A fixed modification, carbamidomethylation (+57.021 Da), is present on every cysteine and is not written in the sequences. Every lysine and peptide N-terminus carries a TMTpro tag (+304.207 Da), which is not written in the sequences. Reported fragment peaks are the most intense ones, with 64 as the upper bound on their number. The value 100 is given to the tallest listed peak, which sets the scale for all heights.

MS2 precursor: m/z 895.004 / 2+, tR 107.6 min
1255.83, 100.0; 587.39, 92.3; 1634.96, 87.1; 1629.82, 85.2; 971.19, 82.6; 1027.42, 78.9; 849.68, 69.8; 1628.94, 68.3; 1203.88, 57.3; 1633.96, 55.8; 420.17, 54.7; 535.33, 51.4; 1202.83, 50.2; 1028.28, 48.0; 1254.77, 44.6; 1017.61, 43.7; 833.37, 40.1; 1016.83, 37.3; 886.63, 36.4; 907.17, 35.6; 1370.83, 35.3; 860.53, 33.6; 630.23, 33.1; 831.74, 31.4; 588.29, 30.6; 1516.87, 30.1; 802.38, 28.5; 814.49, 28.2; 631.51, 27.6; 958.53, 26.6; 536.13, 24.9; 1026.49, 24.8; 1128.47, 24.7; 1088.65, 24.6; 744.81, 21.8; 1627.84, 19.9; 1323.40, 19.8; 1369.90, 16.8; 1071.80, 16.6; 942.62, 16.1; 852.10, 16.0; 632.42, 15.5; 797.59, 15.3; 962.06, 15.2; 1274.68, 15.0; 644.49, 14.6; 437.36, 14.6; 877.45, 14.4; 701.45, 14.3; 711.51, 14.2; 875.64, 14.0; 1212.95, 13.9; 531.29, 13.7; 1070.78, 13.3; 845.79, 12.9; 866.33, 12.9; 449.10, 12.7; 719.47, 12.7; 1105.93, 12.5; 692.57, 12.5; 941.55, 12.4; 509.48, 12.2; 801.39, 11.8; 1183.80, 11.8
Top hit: DDALLAIADALEVR
P(correct): 0.99
PTMs: only the fixed ones; Formula: C72[13C]7H134N18[15N]2O26; Calculated monoisotopic mass: 1787.9954 Da; Explained intensity: 30%; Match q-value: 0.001; Protein: Gamma-glutamyl phosphate reductase (proA, A0A5P2B9A8); Species: Streptomyces venezuelae; Precursor neutral mass: 1787.993 Da
Peak identities:
420.17	b1
535.33	b2
587.39	y5
588.29	y5 iso1
701.45	b4-H2O
719.47	b4
814.49	b5-H2O
875.64	a6
886.63	y8
1016.83	b7
1070.78	y10
1183.80	y11
1202.83	b9
1254.77	y12
1255.83	b10-H2O
1369.90	y13

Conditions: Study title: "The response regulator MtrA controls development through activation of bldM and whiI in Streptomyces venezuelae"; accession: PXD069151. organism=Streptomyces venezuelae. Sample details: strain: NRRL B-65442; material: mycelium from agar colonies; time: 5 days; mixed channels: wild type and mtrA deletion, each on MYM agar and R2YE agar; genome: NZ_CP018074.1. The enzyme used for digestion was trypsin. The measurements used Orbitrap Eclipse as the mass spectrometer and CID for fragmentation. Fragment masses are of low resolution, good to about 0.5 m/z.